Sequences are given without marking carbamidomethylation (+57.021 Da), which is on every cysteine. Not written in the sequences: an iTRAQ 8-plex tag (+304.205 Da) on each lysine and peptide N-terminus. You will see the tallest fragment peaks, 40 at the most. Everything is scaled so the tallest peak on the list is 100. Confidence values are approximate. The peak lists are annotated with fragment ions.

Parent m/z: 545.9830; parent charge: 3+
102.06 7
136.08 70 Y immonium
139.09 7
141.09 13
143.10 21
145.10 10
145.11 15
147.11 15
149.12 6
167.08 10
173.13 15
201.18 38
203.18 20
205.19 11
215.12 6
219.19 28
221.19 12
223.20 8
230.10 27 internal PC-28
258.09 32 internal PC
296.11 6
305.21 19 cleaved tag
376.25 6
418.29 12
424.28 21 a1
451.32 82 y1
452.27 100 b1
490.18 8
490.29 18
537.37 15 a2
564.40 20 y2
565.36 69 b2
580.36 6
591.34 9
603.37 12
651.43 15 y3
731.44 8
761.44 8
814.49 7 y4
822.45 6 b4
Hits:
* FIPCYSIK (confidence 0.99)
Precursor mass error: -2.7 ppm | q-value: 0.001 | Neutral mass: 1634.927 Da | Stretches of unproven order: P3-C4

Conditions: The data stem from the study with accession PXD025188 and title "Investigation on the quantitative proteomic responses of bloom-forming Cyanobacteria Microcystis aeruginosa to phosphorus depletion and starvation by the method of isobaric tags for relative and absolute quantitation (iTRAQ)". The sample was prepared from Microcystis aeruginosa. Recorded for this sample: strain: FACHB-905; material: cells; medium: BG-11 with varied phosphorus; time: 7 days; mixed conditions: phosphorus 5.4 mg/L (2 replicates), 0.054 mg/L (3 replicates), 0 mg/L (3 replicates); fraction: SCX fraction 6. Protease: trypsin. Measured on Q Exactive HF (HCD).